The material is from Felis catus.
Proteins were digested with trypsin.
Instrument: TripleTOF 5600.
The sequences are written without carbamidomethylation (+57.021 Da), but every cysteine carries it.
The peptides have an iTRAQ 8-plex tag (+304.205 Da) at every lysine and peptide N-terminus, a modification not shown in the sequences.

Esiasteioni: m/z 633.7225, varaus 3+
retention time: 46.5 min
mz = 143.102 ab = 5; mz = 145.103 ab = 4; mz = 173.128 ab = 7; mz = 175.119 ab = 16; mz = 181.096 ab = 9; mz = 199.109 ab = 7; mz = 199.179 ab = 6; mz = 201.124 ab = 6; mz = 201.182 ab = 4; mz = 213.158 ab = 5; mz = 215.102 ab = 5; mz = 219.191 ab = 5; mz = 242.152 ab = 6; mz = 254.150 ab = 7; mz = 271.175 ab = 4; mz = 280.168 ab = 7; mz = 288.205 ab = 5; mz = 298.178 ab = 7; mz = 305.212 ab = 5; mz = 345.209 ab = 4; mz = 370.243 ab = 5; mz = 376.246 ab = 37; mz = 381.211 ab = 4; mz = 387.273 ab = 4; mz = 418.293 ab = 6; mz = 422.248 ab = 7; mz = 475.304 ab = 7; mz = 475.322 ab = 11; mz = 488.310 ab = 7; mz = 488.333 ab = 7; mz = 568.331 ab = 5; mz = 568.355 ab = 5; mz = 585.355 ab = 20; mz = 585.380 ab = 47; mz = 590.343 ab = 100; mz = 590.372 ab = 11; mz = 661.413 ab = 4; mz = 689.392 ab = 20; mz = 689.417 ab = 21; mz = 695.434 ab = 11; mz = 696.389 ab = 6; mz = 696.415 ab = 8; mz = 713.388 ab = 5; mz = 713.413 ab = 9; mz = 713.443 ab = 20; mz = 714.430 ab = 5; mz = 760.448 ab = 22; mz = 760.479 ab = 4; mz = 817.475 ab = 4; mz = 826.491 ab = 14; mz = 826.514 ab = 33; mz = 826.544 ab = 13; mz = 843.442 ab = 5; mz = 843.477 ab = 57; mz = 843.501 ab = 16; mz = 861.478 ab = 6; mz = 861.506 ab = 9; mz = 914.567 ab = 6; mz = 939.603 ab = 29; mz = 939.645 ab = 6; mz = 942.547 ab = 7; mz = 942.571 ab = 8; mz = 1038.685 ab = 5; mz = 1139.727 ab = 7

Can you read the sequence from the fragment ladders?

The neutral mass of the precursor (m/z 633.7225, 3+) is 1898.146 Da.

y ladder, read from the C-terminal end, beginning with water plus a proton (19.018):
y1 175.119: +156.101 = R
y2 288.205: +113.086 = L/I
y3 387.273: +99.068 = V
y4 488.310: +101.037 = T
y5 585.380: +97.070 = P
y6 713.443: +128.063 = Q
y7 826.514: +113.071 = L/I
y8 939.603: +113.089 = L/I
y9 1038.685: +99.082 = V
y10 1139.727: +101.042 = T
From the last y ion up to MH+: 759.43 = a gap, not read here

b series, reading in from the N-terminus, initial value a proton (1.007):
b1 376.246: +375.239 = A with the terminal +304.21
b2 475.322: +99.076 = V
b3 590.343: +115.021 = D
b4 689.417: +99.074 = V
b5 760.448: +71.031 = A
b6 861.506: +101.058 = T

The match is the peptide AVDVATVLIQPTVLR. Its calculated mass is 1898.151 Da. Caveat: nothing in these steps tells L from I.

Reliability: high
Interpreted peaks: 173.128 is internal TV-CO; 175.119 is y1; 199.109 is internal PT; 201.124 is internal TV; 215.102 is internal VD; 242.152 is internal IQ; 271.175 is y2-NH3; 280.168 is internal PTV-H2O; 288.205 is y2; 298.178 is internal PTV; 305.212 is intact tag; 370.243 is y3-NH3; 376.246 is b1; 387.273 is y3; 475.322 is b2; 488.310 is y4; 568.355 is y5-NH3; 585.380 is y5; 590.343 is b3; 689.417 is b4; 695.434 is y6-H2O; 696.415 is y6-NH3; 713.443 is y6; 760.448 is b5; 826.514 is y7; 843.477 is b6-H2O; 861.506 is b6; 939.603 is y8; 942.547 is b7-H2O; 1038.685 is y9; 1139.727 is y10